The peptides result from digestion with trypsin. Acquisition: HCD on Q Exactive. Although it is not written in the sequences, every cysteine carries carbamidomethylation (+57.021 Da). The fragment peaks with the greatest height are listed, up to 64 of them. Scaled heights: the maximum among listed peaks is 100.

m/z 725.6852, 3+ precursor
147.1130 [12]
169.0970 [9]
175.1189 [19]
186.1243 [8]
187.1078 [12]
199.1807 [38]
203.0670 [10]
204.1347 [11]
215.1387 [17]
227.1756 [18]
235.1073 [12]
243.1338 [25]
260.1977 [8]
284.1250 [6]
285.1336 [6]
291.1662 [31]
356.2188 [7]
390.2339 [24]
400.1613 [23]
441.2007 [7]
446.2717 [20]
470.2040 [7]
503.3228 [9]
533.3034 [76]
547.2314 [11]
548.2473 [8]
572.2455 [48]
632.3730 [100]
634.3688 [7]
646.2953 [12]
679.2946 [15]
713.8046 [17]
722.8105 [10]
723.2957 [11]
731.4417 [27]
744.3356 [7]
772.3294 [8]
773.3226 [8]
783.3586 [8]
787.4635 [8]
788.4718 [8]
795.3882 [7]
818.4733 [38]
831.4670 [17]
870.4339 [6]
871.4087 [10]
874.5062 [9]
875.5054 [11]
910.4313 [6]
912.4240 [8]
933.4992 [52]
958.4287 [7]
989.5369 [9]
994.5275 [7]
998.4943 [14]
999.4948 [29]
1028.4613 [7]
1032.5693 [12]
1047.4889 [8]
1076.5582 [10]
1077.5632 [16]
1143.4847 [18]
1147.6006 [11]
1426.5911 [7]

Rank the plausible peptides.
#1 N(+0.98)FHFVHSSADVDSVVSGTLR (prob. 95%)

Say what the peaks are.
y6 (632.37), y5 (533.30), y9 (933.50), b10++ (572.25), y8 (818.47), y7 (731.44), b3 (400.16), y4 (446.27), y1 (175.12), b10 (1143.48), internal TL (215.14), b13-H2O++ (713.80), b12++ (679.29), internal SV (187.11), b5 (646.30), a2 (235.11), y10 (1032.57), y11 (1147.60), b4 (547.23), b13++ (722.81), internal DS (203.07), internal SV-H2O (169.10), y3-H2O++ (186.12), b6 (783.36), b9 (1028.46), b8-H2O++ (470.20), b13-H2O (1426.59), internal FH (285.13)